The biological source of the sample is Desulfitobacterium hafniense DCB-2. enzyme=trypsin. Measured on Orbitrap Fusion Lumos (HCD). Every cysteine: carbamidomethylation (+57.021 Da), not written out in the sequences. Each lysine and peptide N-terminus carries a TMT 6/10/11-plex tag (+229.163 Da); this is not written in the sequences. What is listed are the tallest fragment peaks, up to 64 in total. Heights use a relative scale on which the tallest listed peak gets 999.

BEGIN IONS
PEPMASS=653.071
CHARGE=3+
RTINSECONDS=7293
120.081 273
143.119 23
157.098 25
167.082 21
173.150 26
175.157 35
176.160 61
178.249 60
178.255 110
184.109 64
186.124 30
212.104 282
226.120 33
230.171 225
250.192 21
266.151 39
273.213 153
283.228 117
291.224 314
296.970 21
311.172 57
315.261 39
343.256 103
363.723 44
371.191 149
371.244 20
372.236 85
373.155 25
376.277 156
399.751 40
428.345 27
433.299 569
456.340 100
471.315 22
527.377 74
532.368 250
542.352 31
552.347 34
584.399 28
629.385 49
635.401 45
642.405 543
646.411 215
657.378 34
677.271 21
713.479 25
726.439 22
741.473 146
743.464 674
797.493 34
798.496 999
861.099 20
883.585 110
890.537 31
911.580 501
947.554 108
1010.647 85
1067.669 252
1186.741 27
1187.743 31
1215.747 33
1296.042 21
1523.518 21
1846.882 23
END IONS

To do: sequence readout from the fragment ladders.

The precursor ion at m/z 653.071 carries charge 3+, so its neutral mass is 1956.191 Da.

y series, reading in from the C-terminus, initial value water plus a proton (19.018):
y1 376.277: +357.259 = K(+229.16)
y2 433.299: +57.022 = G
y3 532.368: +99.069 = V
y4 646.411: +114.043 = N
y5 743.464: +97.053 = P
y6 890.537: +147.073 = F
y7 947.554: +57.017 = G
What remains between the final y ion and the whole peptide (MH+)? 1009.64 = an unresolved gap

Reading the b ions from the N-terminus, with a proton (1.007) as the start:
b1 343.256: +342.249 = L/I with the terminal +229.16
b2 456.340: +113.084 = L/I
b3 527.377: +71.037 = A
b4 642.405: +115.028 = D
b5 741.473: +99.068 = V
b6 798.496: +57.023 = G
b7 911.580: +113.084 = L/I
b8 1010.647: +99.067 = V
b9 1067.669: +57.022 = G

Match = LLADVGLVGFPNVGK, mass (calc.) = 1956.181 Da. The steps do not tell L from I, so the letters chosen there are not shown by the ladders.

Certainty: very strong
Explained peaks: F immonium (120.081), internal VG (157.098), internal PN-CO (184.109), internal PN (212.104), whole tag (230.171), internal PNV (311.172), a1 (315.261), b1 (343.256), y5-NH3^2 (363.723), y5^2 (372.236), y1 (376.277), a2 (428.345), y2 (433.299), b2 (456.340), b3 (527.377), y3 (532.368), y4-NH3 (629.385), b4 (642.405), y4 (646.411), a5 (713.479), y5-NH3 (726.439), b5 (741.473), y5 (743.464), b6 (798.496), a7 (883.585), y6 (890.537), b7 (911.580), y7 (947.554), b8 (1010.647), b9 (1067.669)